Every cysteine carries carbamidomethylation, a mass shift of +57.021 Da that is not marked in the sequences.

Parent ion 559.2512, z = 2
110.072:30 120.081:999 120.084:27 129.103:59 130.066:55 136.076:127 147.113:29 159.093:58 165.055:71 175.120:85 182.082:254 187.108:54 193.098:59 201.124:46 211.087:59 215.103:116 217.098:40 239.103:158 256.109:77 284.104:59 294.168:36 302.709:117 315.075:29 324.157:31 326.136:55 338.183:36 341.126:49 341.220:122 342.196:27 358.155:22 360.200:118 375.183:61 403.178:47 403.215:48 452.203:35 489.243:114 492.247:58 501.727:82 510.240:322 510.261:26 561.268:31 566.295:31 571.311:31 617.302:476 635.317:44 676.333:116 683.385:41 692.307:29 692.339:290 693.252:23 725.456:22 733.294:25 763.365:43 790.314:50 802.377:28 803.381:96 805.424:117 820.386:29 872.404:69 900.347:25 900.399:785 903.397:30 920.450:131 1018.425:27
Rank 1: VDLGS[Phospho]EVYR [99%]
PTMs: phosphorylation on S5
Formula: C45H73N12O19P
Calculated mass: 1116.4853 Da
Share of listed intensity explained: 20%
Protein match: PDZ and LIM domain protein 4 (PDLIM4, P50479)
Organism: Homo sapiens
Order not fixed by the main ion series: E6-V7
Assignments: imm. Y = 136.076 | y1 = 175.120 | a2 = 187.108 | b2 = 215.103 | y2 = 338.183 | y7-H3PO4^2 = 403.215 | y7^2 = 452.203 | precursor-H3PO4^2 = 510.261 | y4 = 566.295 | y5-H3PO4 = 635.317 | y6-H3PO4 = 692.339 | y5 = 733.294 | y6 = 790.314 | y7-H3PO4 = 805.424 | y7 = 903.397 | y8-H3PO4 = 920.450 | y8 = 1018.425

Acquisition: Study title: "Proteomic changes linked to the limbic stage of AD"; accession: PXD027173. Sample origin: Homo sapiens. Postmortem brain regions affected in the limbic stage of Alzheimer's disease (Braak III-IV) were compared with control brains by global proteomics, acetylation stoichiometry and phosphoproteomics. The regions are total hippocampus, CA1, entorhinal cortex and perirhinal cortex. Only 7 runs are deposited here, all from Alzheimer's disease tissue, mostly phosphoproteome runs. The protease here was trypsin. Run on Q Exactive HF, fragmented with HCD.